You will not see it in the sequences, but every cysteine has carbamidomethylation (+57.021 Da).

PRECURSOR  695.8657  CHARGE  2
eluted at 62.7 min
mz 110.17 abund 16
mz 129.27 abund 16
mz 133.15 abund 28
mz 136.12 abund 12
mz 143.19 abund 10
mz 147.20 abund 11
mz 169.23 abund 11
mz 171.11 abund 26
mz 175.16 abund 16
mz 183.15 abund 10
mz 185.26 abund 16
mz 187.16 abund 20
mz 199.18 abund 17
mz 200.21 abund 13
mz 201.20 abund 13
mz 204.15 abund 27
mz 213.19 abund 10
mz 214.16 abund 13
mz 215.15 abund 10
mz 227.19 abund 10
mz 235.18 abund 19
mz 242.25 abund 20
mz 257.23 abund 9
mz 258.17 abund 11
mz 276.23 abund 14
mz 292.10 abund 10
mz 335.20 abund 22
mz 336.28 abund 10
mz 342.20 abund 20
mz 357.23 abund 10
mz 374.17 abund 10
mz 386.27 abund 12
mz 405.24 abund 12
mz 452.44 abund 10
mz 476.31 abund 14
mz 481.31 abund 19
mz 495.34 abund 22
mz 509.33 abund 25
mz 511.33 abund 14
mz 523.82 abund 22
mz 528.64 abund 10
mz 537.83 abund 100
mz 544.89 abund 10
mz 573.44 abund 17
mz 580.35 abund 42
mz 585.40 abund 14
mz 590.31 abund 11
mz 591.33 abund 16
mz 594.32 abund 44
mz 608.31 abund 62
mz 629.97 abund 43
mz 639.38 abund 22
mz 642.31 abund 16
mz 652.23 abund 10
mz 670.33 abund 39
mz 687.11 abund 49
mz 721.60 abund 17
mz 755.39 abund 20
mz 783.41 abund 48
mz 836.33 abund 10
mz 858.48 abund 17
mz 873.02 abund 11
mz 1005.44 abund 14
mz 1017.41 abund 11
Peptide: LGSQFHIPHGLAN, 99%
Modifications: none
Formula: C63H95N19O17
Calculated mass: 1389.7153 Da
Precursor error: +1.1 ppm
Explained intensity: 50%
Backbone bonds with an ion: 12 of 12
Termini: one end was not made by the enzyme
Order not fixed by the main ion series: none
Marked peaks:
- b10^2+, 537.83
- y6, 608.31
- precursor-H2O^2+, 687.11
- b7, 783.41
- b11^2+, 594.32
- b12^2+, 629.97
- b6, 670.33
- y1, 133.15
- y2, 204.15
- b2, 171.11
- y12^2+, 639.38
- y8, 858.48
- y6-NH3, 591.33
- imm H, 110.17
- y9, 1005.44
- y5, 511.33
- b4, 386.27
- b3, 258.17
- y4-NH3, 357.23
- a2, 143.19
- y4, 374.17
- b6-H2O, 652.23

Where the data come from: Species: Salmonella phage SPN3US. Sample conditions: material: cells; medium: M9CA medium with glucose. Protease for the digest: trypsin. Analysis was carried out on Orbitrap Fusion Lumos. Low-resolution MS/MS; allow 0.5 m/z on fragment masses.